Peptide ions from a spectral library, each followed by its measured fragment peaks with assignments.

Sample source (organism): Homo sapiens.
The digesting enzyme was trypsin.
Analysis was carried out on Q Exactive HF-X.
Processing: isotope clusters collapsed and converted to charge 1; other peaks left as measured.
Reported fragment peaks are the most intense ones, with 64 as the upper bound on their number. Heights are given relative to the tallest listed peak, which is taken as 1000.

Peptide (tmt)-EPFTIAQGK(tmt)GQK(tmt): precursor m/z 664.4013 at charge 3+
101.071 <51> = imm. Q
102.055 <49> = imm. E
106.230 <28>
107.416 <39>
108.919 <27>
109.536 <27>
110.072 <250>
111.000 <24>
112.159 <27>
112.675 <24>
120.081 <45> = imm. F
133.087 <71>
136.076 <187>
155.126 <25>
156.123 <46>
158.137 <25>
173.150 <79>
174.364 <26>
175.120 <105>
176.160 <39>
181.097 <27>
186.153 <53>
189.717 <24>
205.565 <25>
214.634 <603>
230.171 <757> = cleaved tag
230.399 <23>
248.182 <45>
312.232 <28>
318.065 <28>
331.219 <146> = a1
341.180 <26>
346.177 <91> = internal PFT
359.214 <302> = b1
376.277 <195> = y1
396.604 <29>
396.714 <54>
436.073 <29>
480.145 <29>
488.323 <77> = y5++
558.838 <38>
561.359 <35> = y3
587.871 <59> = y7++
630.870 <30>
643.393 <36>
694.940 <75> = y9++
697.234 <40>
758.923 <29>
768.469 <33> = y10++
788.390 <32>
909.533 <34>
1013.895 <34>
1019.104 <29>
1174.736 <50> = y7
1632.987 <285> = y11
1742.702 <29>
1834.067 <436>
1948.817 <32>
1991.193 <1000> = precursor
Assignment confidence: 99%

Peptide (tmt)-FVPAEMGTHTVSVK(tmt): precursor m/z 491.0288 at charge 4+
102.055 <126> = imm. E
103.039 <69>
104.053 <84> = imm. M
110.072 <365> = imm. H
120.081 <118> = imm. F
133.043 <18>
133.086 <55>
141.103 <43> = internal PA-CO
159.092 <30>
159.113 <26>
167.082 <29>
169.098 <54> = internal PA
173.129 <19>
173.150 <31>
175.119 <28>
176.160 <21>
193.109 <31>
195.088 <25>
211.120 <24> = internal TH-CO
221.104 <28> = internal TH-H2O
224.660 <30>
230.171 <376> = cleaved tag
234.099 <29>
239.115 <92> = internal TH
248.181 <21>
260.115 <22>
271.130 <24>
278.125 <24> = internal GTH-H2O
296.136 <45> = internal GTH
298.141 <43> = internal PAE
349.245 <138> = a1
367.230 <83>
376.277 <539> = y1
377.240 <614> = b1
379.174 <31>
397.184 <28> = internal GTHT
399.181 <23>
448.313 <169> = a2
459.313 <22>
475.344 <119> = y2
476.308 <1000> = b2
480.314 <27>
510.215 <35>
528.225 <20>
538.209 <18>
562.379 <353> = y3
573.361 <40> = b3
597.374 <27>
616.404 <59> = a4
639.257 <18>
644.399 <172> = b4
661.447 <222> = y4
667.472 <19>
744.486 <20> = y5-H2O
745.446 <27> = a5
762.495 <196> = y5
772.480 <18>
773.441 <91> = b5
785.453 <24>
881.543 <132> = y6-H2O
899.554 <65> = y6
1039.613 <34> = y8-H2O
1171.656 <33>
1188.664 <26> = y9
Assignment confidence: 99%

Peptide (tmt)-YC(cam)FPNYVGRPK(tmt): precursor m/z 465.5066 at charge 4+
102.055 <32>
110.072 <339>
112.087 <47> = imm. R-NH3
115.087 <31>
116.017 <199>
116.071 <32>
120.081 <1000> = imm. F
133.043 <41> = imm. C(cam)
136.076 <188> = imm. Y
167.082 <55>
173.150 <65>
175.119 <133>
176.160 <37>
186.153 <49>
188.160 <33>
212.104 <168> = internal PN
213.637 <95>
230.171 <963> = cleaved tag
235.144 <52>
248.181 <245>
250.119 <38>
288.204 <29>
313.245 <37>
315.260 <100>
317.206 <46>
343.255 <171>
365.239 <77> = a1
375.167 <31> = internal PNY
376.277 <341> = y1
393.235 <287> = b1
410.261 <327>
429.215 <50>
454.262 <32>
456.339 <144>
459.313 <30>
462.256 <138>
473.330 <249> = y2
475.345 <100>
479.788 <30>
514.791 <35>
525.271 <247> = a2
553.266 <645> = b2
555.408 <84>
573.419 <28>
574.678 <26>
588.431 <217>
669.427 <90> = y4-NH3
672.340 <136> = a3
686.452 <106> = y4
700.334 <177> = b3
701.514 <114>
772.552 <96>
773.551 <385>
775.562 <191>
776.559 <239>
785.522 <199> = y5
905.504 <28>
948.586 <221> = y6
1045.600 <147> = y7-NH3
1062.628 <336> = y7
1073.600 <128>
1142.654 <114> = y8-NH3
1159.682 <324> = y8
1858.250 <57>
Assignment confidence: 99%

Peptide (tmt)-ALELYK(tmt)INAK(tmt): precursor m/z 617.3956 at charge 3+
102.055 <42> = imm. E
110.071 <112>
120.081 <52>
136.076 <74> = imm. Y
155.126 <32>
156.123 <41>
159.092 <36>
173.150 <69>
175.119 <52>
175.157 <33>
176.160 <51>
186.153 <71>
188.160 <66>
201.124 <35>
214.012 <81>
230.171 <1000> = cleaved tag
243.134 <36>
273.213 <124> = a1
301.208 <275> = b1
313.244 <34>
376.276 <193> = y1
386.297 <50> = a2
414.292 <139> = b2
447.313 <113> = y2
515.339 <42> = a3
543.334 <324> = b3
561.357 <253> = y3
656.419 <173> = b4
674.441 <182> = y4
718.951 <43> = y8++
819.483 <105> = b5
836.510 <39>
877.588 <76>
958.574 <278>
973.622 <35>
1018.612 <49>
1021.622 <116>
1031.699 <81> = y5
1037.635 <74>
1105.644 <203>
1134.707 <56>
1148.746 <66> = a6
1150.727 <34>
1176.741 <221> = b6
1191.744 <106>
1194.762 <99> = y6
1218.727 <168>
1261.831 <37> = a7
1289.826 <76> = b7
1306.774 <50>
1307.848 <115> = y7
1317.795 <64>
1394.853 <34>
1400.830 <71>
1403.869 <119> = b8
1492.917 <60>
1535.923 <158>
1539.944 <78>
1541.936 <83>
1549.977 <90> = y9
1621.011 <116>
1677.030 <170>
1693.050 <815>
1696.058 <444>
Assignment confidence: 99%

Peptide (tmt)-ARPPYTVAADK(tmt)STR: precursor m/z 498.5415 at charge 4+
110.071 <125>
112.087 <53> = imm. R-NH3
115.087 <42>
136.076 <32> = imm. Y
158.093 <56> = y1-NH3
173.129 <47>
175.119 <252> = y1
214.295 <47>
214.302 <39>
214.744 <47>
229.159 <32> = b2++
230.171 <398> = cleaved tag
248.181 <53>
301.208 <30> = b1
376.277 <66>
415.288 <55>
441.286 <61>
458.267 <37> = b6++
489.283 <64> = y7++
537.336 <201> = b3-NH3
565.337 <59>
588.326 <38>
613.071 <36>
634.388 <30> = b4-NH3
668.917 <33>
720.458 <302> = y4
769.457 <47>
786.483 <56>
797.452 <34> = b5-NH3
839.453 <30>
906.523 <57> = y6
916.530 <53>
978.562 <116>
986.601 <61> = a7
1014.598 <72> = b7
1076.628 <128> = y8
1085.633 <145> = b8
1116.577 <44>
1156.670 <45> = b9
1177.677 <209> = y9
1271.699 <314> = b10
1275.721 <66>
1288.722 <33>
1318.834 <270>
1341.739 <63>
1430.839 <426>
1438.798 <78>
1492.948 <96>
1535.849 <61>
1629.958 <112>
1680.912 <42>
1687.988 <75>
1716.991 <82>
1790.047 <58>
1792.006 <70>
1817.000 <78>
1820.010 <73>
1835.026 <802>
1835.186 <49>
1865.024 <31>
1890.290 <36>
1948.124 <110>
1991.313 <69>
1992.148 <1000>
Assignment confidence: 99%

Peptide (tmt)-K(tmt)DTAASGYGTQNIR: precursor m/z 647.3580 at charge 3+
100.112 <38>
101.071 <54> = imm. Q
101.116 <40>
102.055 <46>
110.072 <73>
112.087 <40> = imm. R-NH3
136.076 <136> = imm. Y
155.126 <42>
156.124 <56>
158.093 <66> = y1-NH3
173.150 <69>
175.119 <346> = y1
176.160 <45>
186.154 <40>
200.140 <43>
230.171 <534> = cleaved tag
248.181 <37>
260.089 <41>
288.204 <40> = y2
376.277 <72>
386.260 <38>
430.304 <40>
501.288 <52>
548.338 <47>
559.435 <60> = a1
587.430 <41> = b1
630.472 <113>
688.376 <101> = y6
702.457 <652> = b2
775.509 <69> = a3
803.505 <172> = b3
846.547 <198> = a4
874.541 <202> = b4
908.464 <45> = y8
909.464 <57>
917.584 <130> = a5
945.579 <180> = b5
995.493 <48> = y9
996.496 <89>
1004.617 <49> = a6
1032.612 <95> = b6
1066.529 <103> = y10
1089.635 <253> = b7
1138.571 <66>
1187.614 <238>
1224.703 <106>
1238.616 <148> = y12
1253.701 <118>
1309.719 <153> = b9
1354.643 <46>
1383.776 <51>
1393.760 <75>
1410.769 <63> = b10
1539.826 <49>
1626.810 <43>
1629.828 <37>
1653.873 <44>
1711.905 <48>
1765.924 <55>
1782.941 <395>
1785.946 <348>
1897.043 <57>
1923.056 <96>
1941.068 <1000>
Assignment confidence: 99%